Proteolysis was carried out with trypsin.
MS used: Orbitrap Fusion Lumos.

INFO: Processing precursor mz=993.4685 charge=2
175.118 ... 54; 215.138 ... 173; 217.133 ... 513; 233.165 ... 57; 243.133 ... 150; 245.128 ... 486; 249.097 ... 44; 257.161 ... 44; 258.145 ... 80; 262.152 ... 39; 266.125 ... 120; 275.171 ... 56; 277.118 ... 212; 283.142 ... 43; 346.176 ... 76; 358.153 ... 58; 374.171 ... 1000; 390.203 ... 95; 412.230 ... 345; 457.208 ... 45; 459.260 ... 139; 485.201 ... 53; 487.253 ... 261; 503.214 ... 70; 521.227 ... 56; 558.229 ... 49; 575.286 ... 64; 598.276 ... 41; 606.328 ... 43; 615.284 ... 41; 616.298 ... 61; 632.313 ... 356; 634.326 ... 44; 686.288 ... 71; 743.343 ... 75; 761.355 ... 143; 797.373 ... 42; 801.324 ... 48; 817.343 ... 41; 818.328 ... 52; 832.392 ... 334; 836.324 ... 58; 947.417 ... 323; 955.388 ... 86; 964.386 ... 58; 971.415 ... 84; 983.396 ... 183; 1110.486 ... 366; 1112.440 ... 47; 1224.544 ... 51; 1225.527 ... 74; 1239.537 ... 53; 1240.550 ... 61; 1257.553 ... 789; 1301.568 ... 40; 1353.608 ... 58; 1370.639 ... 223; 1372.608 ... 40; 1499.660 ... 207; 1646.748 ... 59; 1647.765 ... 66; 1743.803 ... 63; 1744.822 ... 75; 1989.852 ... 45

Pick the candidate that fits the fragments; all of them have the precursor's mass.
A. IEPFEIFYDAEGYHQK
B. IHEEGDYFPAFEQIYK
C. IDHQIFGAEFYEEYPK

IEPFEIFYDAEGYHQK, option A.

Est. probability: 99%
Fragment ions: 215.14 = a2+, 217.13 = int PF-CO, 243.13 = b2+, 245.13 = int PF, 257.16 = y2-H2O+, 258.15 = y2-NH3+, 266.13 = int HQ, 275.17 = y2+, 277.12 = int FE, 358.15 = int GYH, 374.17 = int EPF, 390.20 = int FEI, 412.23 = y3+, 459.26 = a4+, 487.25 = b4+, 503.21 = int EPFE, 575.29 = y4+, 615.28 = y5-NH3+, 616.30 = b5+, 632.31 = y5+, 634.33 = int PFEIF, 743.34 = y6-H2O+, 761.36 = y6+, 832.39 = y7+, 947.42 = y8+, 1110.49 = y9+, 1239.54 = y10-H2O+, 1240.55 = y10-H2O+ isotope, 1257.55 = y10+, 1353.61 = y11-NH3+, 1370.64 = y11+, 1499.66 = y12+, 1646.75 = y13+, 1647.77 = y13+ isotope, 1743.80 = y14+, 1744.82 = y14+ isotope